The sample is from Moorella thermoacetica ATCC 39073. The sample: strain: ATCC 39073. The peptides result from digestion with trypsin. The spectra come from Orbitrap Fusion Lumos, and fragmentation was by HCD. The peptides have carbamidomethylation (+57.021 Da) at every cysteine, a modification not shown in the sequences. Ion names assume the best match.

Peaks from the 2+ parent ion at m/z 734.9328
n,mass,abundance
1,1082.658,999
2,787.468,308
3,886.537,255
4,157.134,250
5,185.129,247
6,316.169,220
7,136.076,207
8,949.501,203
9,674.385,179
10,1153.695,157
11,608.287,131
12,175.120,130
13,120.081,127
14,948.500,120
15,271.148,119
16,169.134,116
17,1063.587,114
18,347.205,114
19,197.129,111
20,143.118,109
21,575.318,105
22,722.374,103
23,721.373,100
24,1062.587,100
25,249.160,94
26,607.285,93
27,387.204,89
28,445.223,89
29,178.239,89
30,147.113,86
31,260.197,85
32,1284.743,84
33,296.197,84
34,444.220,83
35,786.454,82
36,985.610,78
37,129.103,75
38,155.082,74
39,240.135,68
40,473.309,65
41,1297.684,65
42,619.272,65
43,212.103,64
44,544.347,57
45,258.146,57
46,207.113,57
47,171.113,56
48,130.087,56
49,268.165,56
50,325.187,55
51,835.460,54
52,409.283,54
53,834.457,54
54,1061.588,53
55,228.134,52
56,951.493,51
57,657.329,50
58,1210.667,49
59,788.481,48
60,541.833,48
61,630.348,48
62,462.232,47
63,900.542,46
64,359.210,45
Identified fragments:
* 175.120 = y1
* 347.205 = y3
* 462.232 = y4
* 575.318 = y5
* 674.385 = y6
* 787.468 = y7
* 886.537 = y8
* 985.610 = y9
* 1082.658 = y10
* 541.833 = y10++
* 1153.695 = y11
* 1284.743 = y12
* 185.129 = b2
* 316.169 = b3
* 387.204 = b4
* 444.220 = y4-H2O
* 157.134 = a2
* 359.210 = a4
* 169.134 = int. PV-CO
* 197.129 = int. PV
* 268.165 = int. APV
* 296.197 = int. PVV
* 409.283 = int. PVVL
Top hit: ALMAPVVLVIDATR
Match confidence: 99%
Modifications: none | Molecular formula: C66H117N17O18S | Precursor error: +1.9 ppm | Matched intensity: 53% | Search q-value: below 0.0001